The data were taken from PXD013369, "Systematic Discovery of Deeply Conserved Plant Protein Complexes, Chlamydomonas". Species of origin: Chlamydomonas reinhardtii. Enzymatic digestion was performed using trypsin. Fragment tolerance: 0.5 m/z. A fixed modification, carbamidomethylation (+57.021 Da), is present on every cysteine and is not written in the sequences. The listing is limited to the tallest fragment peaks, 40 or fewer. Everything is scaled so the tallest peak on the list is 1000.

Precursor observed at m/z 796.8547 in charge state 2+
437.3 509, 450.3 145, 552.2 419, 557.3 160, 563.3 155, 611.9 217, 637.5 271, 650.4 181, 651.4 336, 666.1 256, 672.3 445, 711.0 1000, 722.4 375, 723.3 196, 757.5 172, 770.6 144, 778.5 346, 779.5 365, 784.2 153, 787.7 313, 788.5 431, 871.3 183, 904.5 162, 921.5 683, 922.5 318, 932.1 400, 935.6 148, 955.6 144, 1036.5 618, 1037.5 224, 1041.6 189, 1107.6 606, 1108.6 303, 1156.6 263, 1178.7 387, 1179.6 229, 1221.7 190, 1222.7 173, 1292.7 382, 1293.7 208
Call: GDKNAADQAAVDMMR (high)
Modifications: none | Molecular formula: C62H105N21O24S2 | Calculated mass: 1591.7083 Da | Explained intensity: 69% | Bond coverage: 10 of 14
Assignments:
y3: 437.3
y4: 552.2
b6: 557.3
y5: 651.4
b7: 672.3
y13^2+: 711.0
y6: 722.4
y6 13C: 723.3
parent-18^2+: 787.7
b9: 871.3
y8-17: 904.5
y8: 921.5
y8 13C: 922.5
y9: 1036.5
y9 13C: 1037.5
b11: 1041.6
y10: 1107.6
y10 13C: 1108.6
b12: 1156.6
y11: 1178.7
y11 13C: 1179.6
y12: 1292.7
y12 13C: 1293.7